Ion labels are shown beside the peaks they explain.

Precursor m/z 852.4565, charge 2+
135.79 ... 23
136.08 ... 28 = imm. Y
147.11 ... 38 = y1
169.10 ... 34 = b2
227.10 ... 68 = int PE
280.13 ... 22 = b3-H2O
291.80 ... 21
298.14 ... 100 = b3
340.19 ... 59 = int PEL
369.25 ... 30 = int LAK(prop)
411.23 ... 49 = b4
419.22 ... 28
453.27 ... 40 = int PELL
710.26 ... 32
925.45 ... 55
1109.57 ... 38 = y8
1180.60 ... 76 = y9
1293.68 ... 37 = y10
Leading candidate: APELLAK(prop)YC(cam)DNLLK
Conf.: 90%
PTMs: propionylation on K7 and carbamidomethylation on C9; Mass error: +1.2 ppm; Intensity explained: 79%; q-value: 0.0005; Source protein: Cullin-2 (Cul2, Q9D4H8); Protein positions: 387-400; Species: Mus musculus

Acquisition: The sample was taken from Mus musculus. Conditions of this sample: strain: 3T3-L1; material: differentiating adipocyte cells; extract: acetyl-lysine peptide immunoaffinity enrichment. The digesting enzyme was trypsin. Tandem mass spectra were obtained on Q Exactive HF.